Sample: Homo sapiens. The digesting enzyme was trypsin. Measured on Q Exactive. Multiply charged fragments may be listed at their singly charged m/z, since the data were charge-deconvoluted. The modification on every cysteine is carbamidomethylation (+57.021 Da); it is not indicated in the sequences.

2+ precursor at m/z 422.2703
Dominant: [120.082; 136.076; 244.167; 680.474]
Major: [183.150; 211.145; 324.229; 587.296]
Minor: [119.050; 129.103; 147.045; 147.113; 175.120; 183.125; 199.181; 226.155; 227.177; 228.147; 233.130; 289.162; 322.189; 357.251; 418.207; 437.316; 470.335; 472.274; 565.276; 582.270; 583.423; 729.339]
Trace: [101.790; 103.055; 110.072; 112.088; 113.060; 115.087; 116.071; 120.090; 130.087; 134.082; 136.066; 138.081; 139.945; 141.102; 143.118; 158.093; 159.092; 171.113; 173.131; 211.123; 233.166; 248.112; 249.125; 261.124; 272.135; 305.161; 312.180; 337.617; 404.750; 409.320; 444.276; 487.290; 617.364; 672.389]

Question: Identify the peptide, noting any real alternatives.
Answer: YPLLLPK, 99%

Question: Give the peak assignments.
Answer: 129.103: y1-H2O, 130.087: y1-NH3, 136.076: immonium Y, 147.113: y1, 226.155: y2-H2O, 233.130: a2, 244.167: y2, 261.124: b2, 324.229: int(PLL), 357.251: y3, 437.316: int(PLLL), 470.335: y4, 487.290: b4, 583.423: y5, 680.474: y6

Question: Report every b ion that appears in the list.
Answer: b2 and b4.

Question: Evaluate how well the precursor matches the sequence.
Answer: A theoretical m/z of 422.2706 puts the error at -0.6 ppm.